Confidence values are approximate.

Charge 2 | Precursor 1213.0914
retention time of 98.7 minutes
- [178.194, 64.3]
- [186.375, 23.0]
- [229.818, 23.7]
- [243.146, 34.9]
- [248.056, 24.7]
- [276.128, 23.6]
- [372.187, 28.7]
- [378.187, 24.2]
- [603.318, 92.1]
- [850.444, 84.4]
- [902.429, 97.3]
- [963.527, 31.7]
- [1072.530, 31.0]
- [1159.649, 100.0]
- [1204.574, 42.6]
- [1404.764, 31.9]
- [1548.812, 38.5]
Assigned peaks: 850.444: y8, 963.527: y9, 1159.649: y11, 1204.574: precursor-NH3++, 1404.764: y14, 1548.812: y16
Possible identities:
#1 VTAGGPC(cam)SFGSGSTPVIGGNTFNLK (confidence 60%)
#2 another sequence or form (confidence 40%)
Measured neutral mass: 2424.168 Da

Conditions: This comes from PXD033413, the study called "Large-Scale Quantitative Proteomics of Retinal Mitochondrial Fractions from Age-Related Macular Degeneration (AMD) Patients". The sample originates from Homo sapiens. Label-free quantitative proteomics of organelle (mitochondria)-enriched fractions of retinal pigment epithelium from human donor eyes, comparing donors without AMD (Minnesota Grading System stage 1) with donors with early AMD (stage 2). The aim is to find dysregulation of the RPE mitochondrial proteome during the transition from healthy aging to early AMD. Sample conditions: material: retinal pigment epithelium, organelle-enriched fraction; clinical group: no AMD (Minnesota Grading System stage 1). Peptides were generated by digestion with trypsin. The mass spectrometer was Orbitrap Fusion Lumos.